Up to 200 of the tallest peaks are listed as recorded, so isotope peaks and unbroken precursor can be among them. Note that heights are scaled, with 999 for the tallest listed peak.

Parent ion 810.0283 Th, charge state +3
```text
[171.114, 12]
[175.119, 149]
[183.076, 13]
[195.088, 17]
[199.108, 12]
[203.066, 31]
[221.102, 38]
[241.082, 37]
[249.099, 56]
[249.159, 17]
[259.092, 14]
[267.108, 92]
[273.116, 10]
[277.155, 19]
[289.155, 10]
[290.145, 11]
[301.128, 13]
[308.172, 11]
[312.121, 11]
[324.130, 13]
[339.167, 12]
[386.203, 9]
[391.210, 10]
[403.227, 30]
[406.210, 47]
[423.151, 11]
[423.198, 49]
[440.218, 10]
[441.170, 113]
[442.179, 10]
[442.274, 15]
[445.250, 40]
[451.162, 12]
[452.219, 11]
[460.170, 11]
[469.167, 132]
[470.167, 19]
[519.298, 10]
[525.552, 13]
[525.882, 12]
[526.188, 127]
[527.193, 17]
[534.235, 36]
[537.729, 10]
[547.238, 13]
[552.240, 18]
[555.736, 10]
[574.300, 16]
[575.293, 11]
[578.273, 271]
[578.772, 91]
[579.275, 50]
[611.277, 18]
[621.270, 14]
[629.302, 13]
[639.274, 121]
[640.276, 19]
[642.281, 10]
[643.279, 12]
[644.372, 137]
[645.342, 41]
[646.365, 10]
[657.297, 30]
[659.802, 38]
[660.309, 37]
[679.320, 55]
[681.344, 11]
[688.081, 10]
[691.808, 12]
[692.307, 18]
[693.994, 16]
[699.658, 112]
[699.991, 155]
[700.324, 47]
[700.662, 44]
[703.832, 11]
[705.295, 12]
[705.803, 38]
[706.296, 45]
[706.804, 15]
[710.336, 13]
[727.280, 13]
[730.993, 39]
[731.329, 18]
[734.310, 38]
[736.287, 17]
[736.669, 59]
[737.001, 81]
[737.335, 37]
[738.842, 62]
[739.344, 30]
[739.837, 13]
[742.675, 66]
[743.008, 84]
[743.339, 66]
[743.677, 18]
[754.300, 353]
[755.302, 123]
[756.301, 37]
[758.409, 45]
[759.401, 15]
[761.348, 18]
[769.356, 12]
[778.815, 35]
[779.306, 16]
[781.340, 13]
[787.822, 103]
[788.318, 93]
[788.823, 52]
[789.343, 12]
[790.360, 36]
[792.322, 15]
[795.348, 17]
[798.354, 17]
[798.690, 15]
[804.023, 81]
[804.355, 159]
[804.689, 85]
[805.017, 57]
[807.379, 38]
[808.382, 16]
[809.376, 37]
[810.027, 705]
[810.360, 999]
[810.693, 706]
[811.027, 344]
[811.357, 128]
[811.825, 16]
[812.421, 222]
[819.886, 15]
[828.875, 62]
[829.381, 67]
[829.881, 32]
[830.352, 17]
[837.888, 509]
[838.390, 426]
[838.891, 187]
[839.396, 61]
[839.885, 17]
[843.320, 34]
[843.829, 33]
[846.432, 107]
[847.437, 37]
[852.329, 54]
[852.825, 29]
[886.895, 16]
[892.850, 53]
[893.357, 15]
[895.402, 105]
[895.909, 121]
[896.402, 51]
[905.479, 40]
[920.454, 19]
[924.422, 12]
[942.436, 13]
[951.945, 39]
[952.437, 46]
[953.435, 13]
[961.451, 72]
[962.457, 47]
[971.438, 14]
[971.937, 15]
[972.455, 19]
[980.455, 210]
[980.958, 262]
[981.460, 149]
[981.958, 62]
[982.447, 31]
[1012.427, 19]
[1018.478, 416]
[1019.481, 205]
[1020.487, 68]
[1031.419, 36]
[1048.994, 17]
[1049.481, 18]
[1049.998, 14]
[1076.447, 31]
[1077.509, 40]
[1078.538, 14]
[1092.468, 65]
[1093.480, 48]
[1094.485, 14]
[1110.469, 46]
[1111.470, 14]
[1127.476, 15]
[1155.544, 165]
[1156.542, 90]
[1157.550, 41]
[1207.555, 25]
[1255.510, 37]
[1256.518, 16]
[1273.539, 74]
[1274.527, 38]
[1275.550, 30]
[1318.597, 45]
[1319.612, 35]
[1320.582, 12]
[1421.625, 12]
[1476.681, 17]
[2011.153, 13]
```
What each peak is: y1 +R = 175.119, y2 +D = 290.145, y3 +L = 403.227, y5 +LQ = 644.372, y6 +D = 759.401, y7 +S = 846.432, y8 +D = 961.451, y9 +G = 1018.478, y10 +H = 1155.544, y10^2 = 578.273, y11 +Y = 1318.597, y11^2 = 659.802, y12^2 +T = 710.336, y13 +G = 1476.681, y13^2 = 738.842, y15^2 +PT = 837.888, y16^2 +D = 895.402, y17^2 +I = 951.945, y18^2 +G = 980.455, y19^2 +H = 1048.994, y19^3 = 699.658, y20^3 +E = 742.675, b2 +SD = 203.066, b4 +EH = 469.167, b5 +G = 526.188, b6 +I = 639.274, b7 +D = 754.300, b11 = 1110.469, b11^2 = 555.736, b12 +Y = 1273.539, b13^2 +H = 705.803, b14^2 +G = 734.310, b17^2 +DSD = 892.850, b21^2 = 1127.476, y2-17 = 273.116, y3-17 = 386.203, y15-18^2 = 828.875, y16-17^2 = 886.895, b4-18 = 451.162, b6-18 = 621.270, b7-18 = 736.287, b11-18 = 1092.468, b12-18 = 1255.510, a4 = 441.170, a6 = 611.277, parent-18^3 = 804.023, parent-17^3 = 804.355, parent^3 = 810.027, internal GI = 171.114, internal HG = 195.088, internal PT = 199.108, internal EH-18 = 249.099, internal EH = 267.108, internal YH = 301.128, internal HGI = 308.172, internal EHG = 324.130, internal HGID = 423.198, internal PTGTYH = 657.297, b4 iso1 = 470.167, b5 iso1 = 527.193, y10^2 iso1 = 578.772, y10^2 iso2 = 579.275, b6 iso1 = 640.276, y11^2 iso1 = 660.309, y19^3 iso1 = 699.991, y19^3 iso2 = 700.324, y19^3 iso3 = 700.662, y13^2 iso1 = 739.344, y20^3 iso1 = 743.008, y20^3 iso2 = 743.339, y20^3 iso3 = 743.677, b7 iso1 = 755.302, b7 iso2 = 756.301, parent-17^3 iso1 = 804.689, parent-17^3 iso2 = 805.017, parent^3 iso1 = 810.360, parent^3 iso2 = 810.693, parent^3 iso3 = 811.027, y15-18^2 iso1 = 829.381, y15-18^2 iso2 = 829.881, y15^2 iso1 = 838.390, y15^2 iso2 = 838.891, y15^2 iso3 = 839.396, y7 iso1 = 847.437, b17^2 iso1 = 893.357, y16^2 iso1 = 895.909, y8 iso1 = 962.457, y18^2 iso1 = 980.958, y18^2 iso2 = 981.460, y18^2 iso3 = 981.958, y9 iso1 = 1019.481, y9 iso2 = 1020.487, b11-18 iso1 = 1093.480, b11-18 iso2 = 1094.485, b11 iso1 = 1111.470, y10 iso1 = 1156.542, y10 iso2 = 1157.550, b12-18 iso1 = 1256.518
Peptide candidates:
1. SDEHGIDPTGTYHGDSDLQLDR [0.99]
PTMs: none
Monoisotopic mass: 2427.0575 Da
Mass error: +2.3 ppm
Matched intensity: 79%
Backbone bonds with an ion: 18 of 21
Protein match: Tubulin beta chain (TUBB, P07437)
Protein positions: 25-46
Taxon: Homo sapiens
Precursor neutral mass: 2427.063 Da

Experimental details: Species of origin: Homo sapiens. Sample conditions: material: peripheral blood mononuclear cell nuclear extract; treatment: none (nuclear proteome); extract: nuclear extract, FASP digest; method: label-free, SAX fractionation; fraction: SAX pH 3. For these spectra the fragmentation method was HCD.